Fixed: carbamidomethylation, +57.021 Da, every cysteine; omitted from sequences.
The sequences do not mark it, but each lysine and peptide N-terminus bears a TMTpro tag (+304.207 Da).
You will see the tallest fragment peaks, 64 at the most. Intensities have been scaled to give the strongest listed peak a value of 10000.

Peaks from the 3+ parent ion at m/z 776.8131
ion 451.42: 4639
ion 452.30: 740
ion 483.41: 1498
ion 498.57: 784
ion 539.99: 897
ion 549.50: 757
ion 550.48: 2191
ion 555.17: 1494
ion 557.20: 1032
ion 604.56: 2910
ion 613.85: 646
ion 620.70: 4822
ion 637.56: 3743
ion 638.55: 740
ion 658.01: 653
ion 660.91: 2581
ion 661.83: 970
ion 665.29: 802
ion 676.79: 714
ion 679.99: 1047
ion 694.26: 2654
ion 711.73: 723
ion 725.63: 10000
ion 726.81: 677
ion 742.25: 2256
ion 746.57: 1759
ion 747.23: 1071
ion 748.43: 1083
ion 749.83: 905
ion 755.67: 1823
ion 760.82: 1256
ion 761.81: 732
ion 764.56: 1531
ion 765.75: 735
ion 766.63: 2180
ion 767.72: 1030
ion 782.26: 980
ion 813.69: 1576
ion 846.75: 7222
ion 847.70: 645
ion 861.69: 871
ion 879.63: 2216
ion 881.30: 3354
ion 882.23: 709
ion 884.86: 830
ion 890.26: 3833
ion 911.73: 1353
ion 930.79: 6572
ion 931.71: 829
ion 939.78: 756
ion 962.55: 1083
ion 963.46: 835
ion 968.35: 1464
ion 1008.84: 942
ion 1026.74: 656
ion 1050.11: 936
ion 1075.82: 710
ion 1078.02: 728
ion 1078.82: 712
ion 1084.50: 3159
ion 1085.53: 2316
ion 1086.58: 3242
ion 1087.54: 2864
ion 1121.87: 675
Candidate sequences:
* VKELELELESVK: 0.99
Mods: only the fixed ones | Calculated monoisotopic mass: 2327.4133 Da | Mass error: +1.8 ppm | Explained intensity: 52% | Bonds covered: 10 of 11 | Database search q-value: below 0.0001 | Taxon: Homo sapiens | Precursor neutral mass: 2327.417 Da | Order not fixed by the main ion series: V1-K2
Annotated peaks: 451.42 y1, 452.30 y1 iso1, 483.41 b3^2+, 539.99 b4^2+, 550.48 y2, 604.56 b5^2+, 637.56 y3, 638.55 y3 iso1, 660.91 b6^2+, 725.63 b7^2+, 747.23 y10^2+, 766.63 y4, 767.72 y4 iso1, 782.26 b8^2+, 846.75 b9^2+, 879.63 y5, 881.30 b10-18^2+, 890.26 b10^2+, 930.79 b11-18^2+, 939.78 b11^2+, 1078.82 b4, 1121.87 y7

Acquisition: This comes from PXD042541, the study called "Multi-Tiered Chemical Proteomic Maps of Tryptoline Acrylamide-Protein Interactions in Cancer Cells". Source organism: Homo sapiens. The study maps protein targets of stereochemically defined, alkyne-tagged tryptoline acrylamide electrophiles (stereoprobes) in human cancer cells. It combines protein-directed and cysteine-directed activity-based protein profiling of compound-treated cells. Each run appears to combine several compound treatments in one multiplexed sample. Conditions of this sample: strain: Ramos; material: cells. Proteins were digested with trypsin. Fragmented by CID. Fragment masses are of low resolution, good to about 0.5 m/z.